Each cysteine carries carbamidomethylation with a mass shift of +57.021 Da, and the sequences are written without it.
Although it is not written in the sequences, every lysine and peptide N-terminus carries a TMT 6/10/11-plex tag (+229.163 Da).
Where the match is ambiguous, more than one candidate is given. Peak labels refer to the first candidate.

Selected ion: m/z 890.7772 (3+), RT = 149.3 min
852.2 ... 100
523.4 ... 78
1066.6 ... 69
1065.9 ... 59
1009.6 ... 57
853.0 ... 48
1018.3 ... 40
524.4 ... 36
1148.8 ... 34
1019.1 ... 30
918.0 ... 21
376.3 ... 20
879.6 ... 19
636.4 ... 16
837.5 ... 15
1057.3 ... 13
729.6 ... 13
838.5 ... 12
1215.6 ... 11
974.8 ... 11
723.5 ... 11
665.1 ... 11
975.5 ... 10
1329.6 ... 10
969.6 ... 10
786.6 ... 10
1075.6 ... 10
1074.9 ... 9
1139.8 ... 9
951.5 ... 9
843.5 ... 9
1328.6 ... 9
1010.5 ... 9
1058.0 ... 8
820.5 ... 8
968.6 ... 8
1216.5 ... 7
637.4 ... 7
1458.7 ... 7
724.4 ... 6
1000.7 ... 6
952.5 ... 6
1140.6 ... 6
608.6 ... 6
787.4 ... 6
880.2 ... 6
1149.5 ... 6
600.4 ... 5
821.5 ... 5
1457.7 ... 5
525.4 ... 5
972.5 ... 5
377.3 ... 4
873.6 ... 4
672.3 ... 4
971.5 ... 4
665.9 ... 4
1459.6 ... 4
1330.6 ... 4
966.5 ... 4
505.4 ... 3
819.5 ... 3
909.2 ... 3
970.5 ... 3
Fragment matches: 376.3 = y1 +K; 523.4 = y2 +F; 636.4 = y3 +I; 723.5 = y4 +S; 837.5 = y5 +N; 968.6 = y6 +M; 600.4 = b3 +ELQ; 843.5 = b5 +EN; 1215.6 = b8 +QDE; 1328.6 = b9 +I; 665.1 = b9²⁺; 1457.7 = b10 +E; 729.6 = b10²⁺; 786.6 = b11²⁺ +N; 852.2 = b12²⁺ +M; 974.8 = b14²⁺ +MN; 1018.3 = b15²⁺ +S; 1074.9 = b16²⁺ +I; 505.4 = y2-H2O; 819.5 = y5-H2O; 820.5 = y5-NH3; 951.5 = y6-NH3; 377.3 = y1 isotope; 524.4 = y2 isotope; 637.4 = y3 isotope; 724.4 = y4 isotope; 821.5 = y5-NH3 isotope; 952.5 = y6-NH3 isotope; 1216.5 = b8 isotope
Proposed peptide: ELQENQDEIENMMNSIFK, very strong
Chemical formula: C108[13C]8H186N26[15N]2O39S2
Precursor mass error: +0.6 ppm
Matched intensity: 48%
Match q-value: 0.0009
Protein match: Cohesin subunit SA-1 (STAG1, Q8WVM7)
Residues: 276-293
Species: Homo sapiens
Stretches of unproven order: E1-Q3, E4-N5, Q6-E8

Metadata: The sample originates from Homo sapiens. The sample: fraction: 5. Protease: trypsin. Spectra were acquired by CID fragmentation; the instrument was Orbitrap Fusion Lumos. Fragment tolerance: 0.5 m/z.